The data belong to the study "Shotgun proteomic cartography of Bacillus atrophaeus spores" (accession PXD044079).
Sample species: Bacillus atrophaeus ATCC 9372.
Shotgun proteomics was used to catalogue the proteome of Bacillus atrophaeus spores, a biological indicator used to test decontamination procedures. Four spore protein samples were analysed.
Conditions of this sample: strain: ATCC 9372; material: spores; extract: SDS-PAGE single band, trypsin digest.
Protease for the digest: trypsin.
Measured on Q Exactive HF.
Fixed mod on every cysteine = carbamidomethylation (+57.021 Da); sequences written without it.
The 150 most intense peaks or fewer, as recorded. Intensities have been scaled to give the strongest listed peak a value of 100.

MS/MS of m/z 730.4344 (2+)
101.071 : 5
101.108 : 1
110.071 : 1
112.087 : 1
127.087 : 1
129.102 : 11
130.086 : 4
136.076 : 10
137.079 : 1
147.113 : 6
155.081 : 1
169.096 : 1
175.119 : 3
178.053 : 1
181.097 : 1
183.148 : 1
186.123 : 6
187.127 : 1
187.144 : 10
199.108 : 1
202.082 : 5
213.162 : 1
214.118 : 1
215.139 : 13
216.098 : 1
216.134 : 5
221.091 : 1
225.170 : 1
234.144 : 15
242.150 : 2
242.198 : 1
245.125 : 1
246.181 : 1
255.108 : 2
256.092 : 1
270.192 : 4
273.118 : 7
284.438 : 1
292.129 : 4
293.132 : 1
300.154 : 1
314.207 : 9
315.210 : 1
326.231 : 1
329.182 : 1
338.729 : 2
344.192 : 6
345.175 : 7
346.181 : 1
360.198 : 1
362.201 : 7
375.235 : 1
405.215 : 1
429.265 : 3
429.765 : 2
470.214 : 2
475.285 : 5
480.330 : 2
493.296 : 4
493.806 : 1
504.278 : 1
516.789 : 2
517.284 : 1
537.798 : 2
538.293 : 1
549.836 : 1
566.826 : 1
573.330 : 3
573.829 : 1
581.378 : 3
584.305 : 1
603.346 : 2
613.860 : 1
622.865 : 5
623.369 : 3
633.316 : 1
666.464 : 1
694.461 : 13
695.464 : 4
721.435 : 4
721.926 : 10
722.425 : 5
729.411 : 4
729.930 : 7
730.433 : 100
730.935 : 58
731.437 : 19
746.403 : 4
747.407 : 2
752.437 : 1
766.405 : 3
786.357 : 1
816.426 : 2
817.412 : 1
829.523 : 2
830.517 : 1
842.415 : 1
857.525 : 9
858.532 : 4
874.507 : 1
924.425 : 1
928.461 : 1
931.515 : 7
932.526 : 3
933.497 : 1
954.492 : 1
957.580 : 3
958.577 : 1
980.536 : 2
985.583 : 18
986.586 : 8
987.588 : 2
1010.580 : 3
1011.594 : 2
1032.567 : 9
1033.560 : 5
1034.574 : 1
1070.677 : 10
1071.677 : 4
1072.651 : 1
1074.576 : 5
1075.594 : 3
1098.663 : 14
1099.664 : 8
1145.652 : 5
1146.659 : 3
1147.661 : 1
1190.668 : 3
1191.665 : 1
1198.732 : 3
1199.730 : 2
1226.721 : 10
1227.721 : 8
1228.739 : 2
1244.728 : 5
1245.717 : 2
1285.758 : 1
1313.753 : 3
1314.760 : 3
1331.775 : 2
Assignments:
- parent²⁺, 730.433
- parent²⁺ M+1, 730.935
- parent²⁺ M+2, 731.437
- b8, 985.583
- y2, 234.144
- b9, 1098.663
- int. LT, 215.139
- b6, 694.461
- y1-H2O, 129.102
- b10, 1226.721
- parent-NH3²⁺, 721.926
- a9, 1070.677
- imm(Y), 136.076
- int. LT-CO, 187.144
- b7, 857.525
- b8 M+1, 986.586
- b9 M+1, 1099.664
- b10 M+1, 1227.721
- y3-NH3, 345.175
- y3, 362.201
- y1, 147.113
- y3-H2O, 344.192
- y4, 475.285
- parent-NH3²⁺ M+1, 722.425
- imm(Q), 101.071
- y2-H2O, 216.134
- a9 M+1, 1071.677
- b7 M+1, 858.532
- int. YQ, 292.129
- parent-H2O²⁺, 721.435
- b6 M+1, 695.464
- b2, 270.192
- b8²⁺, 493.296
- y1-NH3, 130.086
- b5, 581.378
- a10, 1198.732
- y10, 1190.668
- b11 M+1, 1314.760
- b11, 1313.753
- y6, 766.405
- a8, 957.580
- b7²⁺, 429.265
- int. QI, 242.150
- b7²⁺ M+1, 429.765
- a10 M+1, 1199.730
- a7, 829.523
- b6-H2O²⁺, 338.729
- y5, 603.346
- b4, 480.330
- b8 M+2, 987.588
- y8, 980.536
- int. IQS, 329.182
- a6, 666.464
- y11-H2O, 1285.758
- y10 M+1, 1191.665
- y3-NH3 M+1, 346.181
- a2, 242.198
- a8 M+1, 958.577
- imm(K), 101.108
- int. LYQ, 405.215
- imm(Y) M+1, 137.079
- int. QS, 216.098
- b10²⁺, 613.860
- int. YQ M+1, 293.132
- imm(R-NH3), 112.087
- b9²⁺, 549.836
Call: RLPLTLYQIQSK
How sure: confident
Other candidates: none in contention
Calculated mass: 1458.8558 Da | Matched intensity: 73% | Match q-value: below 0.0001 | Taxon: Bacillus atrophaeus | Observed mass: 1458.854 Da